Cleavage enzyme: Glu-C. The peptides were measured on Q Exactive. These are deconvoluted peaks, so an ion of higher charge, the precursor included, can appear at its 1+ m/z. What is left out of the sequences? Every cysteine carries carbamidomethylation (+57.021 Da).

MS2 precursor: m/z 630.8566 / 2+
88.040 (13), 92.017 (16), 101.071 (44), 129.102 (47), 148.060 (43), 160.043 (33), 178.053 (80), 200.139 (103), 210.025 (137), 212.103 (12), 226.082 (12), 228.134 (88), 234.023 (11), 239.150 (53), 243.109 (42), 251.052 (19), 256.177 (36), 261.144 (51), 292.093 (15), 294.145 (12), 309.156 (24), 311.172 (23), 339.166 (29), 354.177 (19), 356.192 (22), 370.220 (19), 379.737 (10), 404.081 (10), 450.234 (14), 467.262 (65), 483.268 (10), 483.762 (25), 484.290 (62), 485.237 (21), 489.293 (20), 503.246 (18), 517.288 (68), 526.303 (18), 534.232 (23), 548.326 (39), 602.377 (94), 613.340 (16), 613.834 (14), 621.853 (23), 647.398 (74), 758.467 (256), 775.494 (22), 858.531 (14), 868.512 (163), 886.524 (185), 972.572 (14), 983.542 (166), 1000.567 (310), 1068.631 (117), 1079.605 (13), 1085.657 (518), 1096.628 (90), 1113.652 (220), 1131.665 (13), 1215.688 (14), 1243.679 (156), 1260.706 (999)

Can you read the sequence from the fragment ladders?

The precursor is at m/z 630.8566, its charge is 2+, and its neutral mass is 1259.699 Da.

y ions in order from the C-terminus, measured from water plus a proton (19.018):
y1 148.060: +129.042 = E
y2 261.144: +113.084 = L/I
y4 503.246: +242.102 = maybe N + Q; order not shown
MH+ minus the last y ion: 757.46 = a gap (residues unknown)

Start at 1.007 (a proton) and follow the b series from the N-terminus:
b2 256.177: +255.170 = maybe R + V; order not shown
b3 370.220: +114.043 = N
b4 517.288: +147.068 = F
b6 758.467: +241.179 = maybe K + L/I; order not shown
b7 886.524: +128.057 = Q
b8 1000.567: +114.043 = N
b9 1113.652: +113.085 = L/I
Step from the last b ion to MH+ less water: 129.04 = E

These singly charged ions give only part of the sequence: <255.170>NF<241.179>QNLE. Any L could be I.

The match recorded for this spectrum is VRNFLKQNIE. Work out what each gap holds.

- VR: calculated 255.170, observed 255.170
- LK: calculated 241.179, observed 241.179
The whole peptide comes to 1259.699 Da, against 1259.699 measured.

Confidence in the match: secure, 99%
Fragment annotation: precursor = 1260.706; a9 = 1085.657; b8 = 1000.567; b6 = 758.467; b9 = 1113.652; b7 = 886.524; b8-NH3 = 983.542; b7-H2O = 868.512; b9-NH3 = 1096.628; b4 = 517.288; internal LKQN = 484.290; b2-NH3 = 239.150; y2 = 261.144; immonium Q = 101.071; y1 = 148.060; b9-H2O^2 = 548.326; b2 = 256.177; precursor-H2O^2 = 621.853; internal QNI = 356.192; y4-H2O = 485.237; a4 = 489.293; b3 = 370.220; y4 = 503.246; b5-NH3 = 613.340; a7 = 858.531; a8 = 972.572; b6^2 = 379.737